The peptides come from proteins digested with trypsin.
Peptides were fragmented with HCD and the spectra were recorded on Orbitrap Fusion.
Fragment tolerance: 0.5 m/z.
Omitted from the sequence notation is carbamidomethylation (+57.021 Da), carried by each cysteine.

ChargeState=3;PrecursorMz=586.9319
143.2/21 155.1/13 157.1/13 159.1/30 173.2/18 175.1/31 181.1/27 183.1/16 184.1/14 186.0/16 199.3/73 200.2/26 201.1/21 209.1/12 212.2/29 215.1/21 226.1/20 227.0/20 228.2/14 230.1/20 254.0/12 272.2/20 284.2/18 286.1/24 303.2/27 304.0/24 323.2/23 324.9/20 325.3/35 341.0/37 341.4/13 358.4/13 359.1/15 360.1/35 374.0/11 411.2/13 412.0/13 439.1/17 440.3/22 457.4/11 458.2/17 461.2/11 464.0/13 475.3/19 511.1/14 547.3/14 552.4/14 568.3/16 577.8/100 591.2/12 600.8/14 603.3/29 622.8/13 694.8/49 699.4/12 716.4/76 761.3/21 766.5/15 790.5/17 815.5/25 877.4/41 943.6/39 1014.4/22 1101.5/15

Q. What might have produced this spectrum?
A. EAAVGMDAHSVDCLGAR (0.99)

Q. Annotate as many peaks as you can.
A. a2 (173.2), y1 (175.1), b2-H2O (183.1), b3 (272.2), y3 (303.2), y11 2+ (600.8), y13 2+ (694.8), y7 (790.5), y16 2+ (815.5), y8 (877.4)

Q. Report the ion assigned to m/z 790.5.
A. That's y7 at m/z 790.5, in other words the last 7 residues (VDCLGAR), charge 1+.